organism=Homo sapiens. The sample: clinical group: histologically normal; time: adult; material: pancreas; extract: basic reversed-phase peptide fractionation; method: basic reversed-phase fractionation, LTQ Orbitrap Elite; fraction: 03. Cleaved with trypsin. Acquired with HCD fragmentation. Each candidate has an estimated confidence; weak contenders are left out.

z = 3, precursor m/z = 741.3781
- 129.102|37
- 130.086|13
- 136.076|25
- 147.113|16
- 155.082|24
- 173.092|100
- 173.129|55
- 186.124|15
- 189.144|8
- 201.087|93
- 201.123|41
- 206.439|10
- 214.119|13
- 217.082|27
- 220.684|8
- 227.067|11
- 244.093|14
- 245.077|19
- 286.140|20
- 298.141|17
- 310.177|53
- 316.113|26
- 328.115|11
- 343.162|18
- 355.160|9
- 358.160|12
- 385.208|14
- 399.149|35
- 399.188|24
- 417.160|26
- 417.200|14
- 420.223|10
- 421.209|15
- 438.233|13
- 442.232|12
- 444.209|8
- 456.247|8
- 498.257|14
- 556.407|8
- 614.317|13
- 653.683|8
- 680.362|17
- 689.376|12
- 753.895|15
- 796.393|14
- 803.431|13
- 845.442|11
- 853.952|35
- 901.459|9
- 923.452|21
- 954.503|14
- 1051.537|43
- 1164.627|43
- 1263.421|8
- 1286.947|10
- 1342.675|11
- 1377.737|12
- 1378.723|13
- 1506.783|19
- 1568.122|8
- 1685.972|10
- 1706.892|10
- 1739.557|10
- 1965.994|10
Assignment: AEDTVTVENVLKQN[Deamidated]ELQYK
Probability correct: 70%
Not ruled out: AEDTVTVENVLKQ[Deamidated]NELQYK 30%
Positional isomers that this scan does not fully resolve.
Taxon: Homo sapiens
Neutral mass: 2221.112 Da
Peak labels, assuming the first:
* 129.102 = y1-H2O
* 130.086 = y1-NH3
* 136.076 = imm Y
* 147.113 = y1
* 173.092 = a2
* 173.129 = int TV-CO
* 186.124 = int NV-CO
* 201.087 = b2
* 201.123 = int TV
* 214.119 = int NV
* 217.082 = int DT
* 227.067 = int ED-H2O
* 244.093 = int EN
* 245.077 = int ED
* 310.177 = y2
* 316.113 = b3
* 343.162 = int VEN
* 358.160 = int N[Deamidated]EL
* 399.149 = b4-H2O
* 417.160 = b4
* 417.200 = int DTVT
* 420.223 = y3-H2O
* 421.209 = y3-NH3
* 438.233 = y3
* 442.232 = int VENV
* 444.209 = int TVEN
* 456.247 = int ENVL
* 680.362 = y5
* 689.376 = y11^2
* 753.895 = y12^2
* 803.431 = y13^2
* 845.442 = y14-NH3^2
* 853.952 = y14^2
* 923.452 = y7
* 1051.537 = y8
* 1164.627 = y9
* 1377.737 = y11
* 1506.783 = y12
* 1706.892 = y14